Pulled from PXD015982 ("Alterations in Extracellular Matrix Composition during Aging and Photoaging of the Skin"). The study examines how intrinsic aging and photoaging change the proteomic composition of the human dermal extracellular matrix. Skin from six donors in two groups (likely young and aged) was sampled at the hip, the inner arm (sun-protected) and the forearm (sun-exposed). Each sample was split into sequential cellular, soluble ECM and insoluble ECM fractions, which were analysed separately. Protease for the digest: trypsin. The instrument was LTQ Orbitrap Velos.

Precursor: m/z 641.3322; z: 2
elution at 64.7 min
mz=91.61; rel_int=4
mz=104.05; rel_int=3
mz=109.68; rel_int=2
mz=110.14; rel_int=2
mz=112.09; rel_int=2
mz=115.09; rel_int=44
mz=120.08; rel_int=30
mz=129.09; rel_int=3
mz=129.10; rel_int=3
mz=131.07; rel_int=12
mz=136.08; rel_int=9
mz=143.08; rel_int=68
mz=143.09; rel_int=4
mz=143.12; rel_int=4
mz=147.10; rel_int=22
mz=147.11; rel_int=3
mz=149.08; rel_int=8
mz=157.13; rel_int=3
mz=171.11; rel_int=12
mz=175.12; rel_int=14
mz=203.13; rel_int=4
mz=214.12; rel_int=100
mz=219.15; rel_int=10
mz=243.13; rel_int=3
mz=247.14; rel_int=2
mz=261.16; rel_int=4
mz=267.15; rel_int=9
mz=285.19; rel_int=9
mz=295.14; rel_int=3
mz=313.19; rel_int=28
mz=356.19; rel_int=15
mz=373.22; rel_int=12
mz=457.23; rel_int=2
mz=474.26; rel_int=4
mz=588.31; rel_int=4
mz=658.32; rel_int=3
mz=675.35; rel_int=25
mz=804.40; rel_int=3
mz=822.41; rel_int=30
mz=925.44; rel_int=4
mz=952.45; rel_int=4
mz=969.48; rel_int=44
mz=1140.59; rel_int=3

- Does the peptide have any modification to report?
  Yes, carbamylation on the N-terminus.

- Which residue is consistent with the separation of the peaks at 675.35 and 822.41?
  The peaks are 147.06 apart, matching phenylalanine (F) with residue mass 147.07.

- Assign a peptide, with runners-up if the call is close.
  (carb)-VAVFFSNTPTR
Reliability: high

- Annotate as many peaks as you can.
  imm R-NH3 112.09 | a1 115.09 | imm F 120.08 | b1 143.08 | int. AV-CO 143.12 | int. AV 171.11 | y1 175.12 | b2 214.12 | int. VF-CO 219.15 | int. VF 247.14 | int. FF-CO 267.15 | a3 285.19 | int. FF 295.14 | b3 313.19 | y3-NH3 356.19 | y3 373.22 | y4 474.26 | y5 588.31 | y6-NH3 658.32 | y6 675.35 | y7-H2O 804.40 | y7 822.41 | y8-NH3 952.45 | y8 969.48

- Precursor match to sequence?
  The m/z calculates to 641.3329, so the error is -1.2 ppm.

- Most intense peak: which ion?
  The annotation at m/z 214.12 is b2, which stands for the first 2 residues (VA), charge 1+.

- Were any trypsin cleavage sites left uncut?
  No, none.

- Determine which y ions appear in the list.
  y1, y3, y4, y5, y6, y7 and y8.